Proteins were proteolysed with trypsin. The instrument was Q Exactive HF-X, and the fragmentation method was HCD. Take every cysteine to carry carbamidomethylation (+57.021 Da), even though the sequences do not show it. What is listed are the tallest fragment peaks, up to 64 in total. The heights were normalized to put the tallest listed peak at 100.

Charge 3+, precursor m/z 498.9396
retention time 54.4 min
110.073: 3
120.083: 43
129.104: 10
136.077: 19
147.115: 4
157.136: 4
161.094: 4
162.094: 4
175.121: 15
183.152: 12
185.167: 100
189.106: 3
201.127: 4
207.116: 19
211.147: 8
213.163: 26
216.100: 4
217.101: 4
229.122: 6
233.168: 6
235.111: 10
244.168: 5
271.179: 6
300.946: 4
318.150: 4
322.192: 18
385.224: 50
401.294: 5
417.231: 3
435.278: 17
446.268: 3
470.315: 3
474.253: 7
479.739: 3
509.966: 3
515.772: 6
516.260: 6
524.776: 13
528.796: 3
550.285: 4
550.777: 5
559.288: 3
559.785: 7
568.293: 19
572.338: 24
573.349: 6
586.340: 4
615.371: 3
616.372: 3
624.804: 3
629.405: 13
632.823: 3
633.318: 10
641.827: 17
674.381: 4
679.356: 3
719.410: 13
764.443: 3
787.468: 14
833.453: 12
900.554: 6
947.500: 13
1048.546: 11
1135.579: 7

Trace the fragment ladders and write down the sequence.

A neutral mass of 1493.797 Da follows from the precursor at m/z 498.9396 with charge 3+.

y ions, from the C-terminus, starting at water plus a proton (19.018):
y1 175.121: +156.103 = R
y2 322.192: +147.071 = F
y3 435.278: +113.086 = L/I
y4 572.338: +137.060 = H
y5 719.410: +147.072 = F
y6 833.453: +114.043 = N
y7 947.500: +114.047 = N
y8 1048.546: +101.046 = T
y9 1135.579: +87.033 = S
MH+ - last y ion: 359.23 = a gap, not read here

Together the steps give <gap 359.23>STNNFHLFR, with each open stretch written as its mass. L is written for L/I.

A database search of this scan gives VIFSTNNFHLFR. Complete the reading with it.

359.23 = VIF (calculated 359.221)
The peptide's calculated mass is 1493.778 Da.

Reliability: 99%
Peak labels:
ion	m/z
imm H	110.07
imm F	120.08
y1	175.12
a2	185.17
FS-CO internal	207.12
b2	213.16
TN internal	216.10
FS-H2O internal	217.10
FS internal	235.11
y2	322.19
y6^2	417.23
y3	435.28
y7^2	474.25
y8-H2O^2	515.77
y8-NH3^2	516.26
y8^2	524.78
y9-H2O^2	559.29
y9-NH3^2	559.79
y9^2	568.29
y4	572.34
y10-H2O^2	632.82
y10-NH3^2	633.32
y10^2	641.83
y5	719.41
y6	833.45
y7	947.50
y8	1048.55
y9	1135.58